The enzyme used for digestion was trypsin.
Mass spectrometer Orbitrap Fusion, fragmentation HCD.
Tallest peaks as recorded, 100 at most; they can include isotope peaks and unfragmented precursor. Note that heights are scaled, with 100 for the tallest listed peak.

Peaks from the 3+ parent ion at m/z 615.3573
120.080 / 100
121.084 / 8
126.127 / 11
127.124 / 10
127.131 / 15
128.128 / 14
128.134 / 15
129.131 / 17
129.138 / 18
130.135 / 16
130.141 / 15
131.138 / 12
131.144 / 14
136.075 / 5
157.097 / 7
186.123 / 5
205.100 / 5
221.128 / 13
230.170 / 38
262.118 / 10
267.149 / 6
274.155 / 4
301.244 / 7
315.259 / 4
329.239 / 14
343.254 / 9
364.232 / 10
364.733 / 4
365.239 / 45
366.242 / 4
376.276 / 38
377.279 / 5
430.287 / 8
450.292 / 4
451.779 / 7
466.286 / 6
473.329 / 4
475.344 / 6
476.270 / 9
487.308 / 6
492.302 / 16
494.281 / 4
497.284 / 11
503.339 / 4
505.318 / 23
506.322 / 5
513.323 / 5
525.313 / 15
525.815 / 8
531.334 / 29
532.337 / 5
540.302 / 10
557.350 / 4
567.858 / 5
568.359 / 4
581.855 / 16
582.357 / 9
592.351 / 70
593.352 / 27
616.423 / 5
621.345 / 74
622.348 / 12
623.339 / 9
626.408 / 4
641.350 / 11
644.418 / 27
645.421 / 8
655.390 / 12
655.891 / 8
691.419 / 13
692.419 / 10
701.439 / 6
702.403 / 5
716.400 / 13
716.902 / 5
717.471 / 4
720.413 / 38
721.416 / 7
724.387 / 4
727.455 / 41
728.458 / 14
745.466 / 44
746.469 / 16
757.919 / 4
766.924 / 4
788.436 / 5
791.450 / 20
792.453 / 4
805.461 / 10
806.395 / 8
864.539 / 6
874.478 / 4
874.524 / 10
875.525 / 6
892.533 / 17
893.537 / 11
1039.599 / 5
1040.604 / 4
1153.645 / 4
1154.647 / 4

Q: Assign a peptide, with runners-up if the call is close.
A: (+229.16)-ISTLTFFNVSEK(+229.16), 99%

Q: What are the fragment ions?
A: 120.080 (F immonium); 592.351 (y(3)+); 745.466 (b(5)+); 727.455 (b(5)-H2O+); 230.170 (cleaved tag); 376.276 (y(1)+); 531.334 (b(3)+); 644.418 (b(4)+); 593.352 (y(3)+ iso1); 505.318 (y(2)+); 129.138 (reporter ion); 892.533 (b(6)+); 129.131 (reporter ion); 746.469 (b(5)+ iso1); 130.135 (reporter ion); 130.141 (reporter ion); 127.131 (reporter ion); 128.134 (reporter ion); 128.128 (reporter ion); 131.144 (reporter ion); 728.458 (b(5)-H2O+ iso1); 691.419 (y(4)+); 131.138 (reporter ion); 126.127 (reporter ion); 893.537 (b(6)+ iso1); 127.124 (reporter ion); 805.461 (y(5)+); 692.419 (y(4)+ iso1); 874.524 (b(6)-H2O+); 262.118 (int. FN); 343.254 (b(1)+); 645.421 (b(4)+ iso1); 430.287 (b(2)+); 121.084 (F immonium iso1); 487.308 (y(2)-H2O+); 864.539 (a(6)+); 875.525 (b(6)-H2O+ iso1); 532.337 (b(3)+ iso1); 377.279 (y(1)+ iso1); 616.423 (a(4)+); 513.323 (b(3)-H2O+); 788.436 (y(5)-NH3+); 506.322 (y(2)+ iso1); 1039.599 (b(7)+); 315.259 (a(1)+); 503.339 (a(3)+); 717.471 (a(5)+); 1153.645 (b(8)+); 626.408 (b(4)-H2O+); 1154.647 (b(8)+ iso1); 1040.604 (b(7)+ iso1)

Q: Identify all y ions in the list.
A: y1, y2, y3, y4 and y5.

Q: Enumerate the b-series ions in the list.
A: b1, b2, b3, b4, b5, b6, b7 and b8.

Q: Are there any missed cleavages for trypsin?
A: Count: 0.

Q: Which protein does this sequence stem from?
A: Opioid-binding protein/cell adhesion molecule (Opcml, P32736), residues 278 to 289.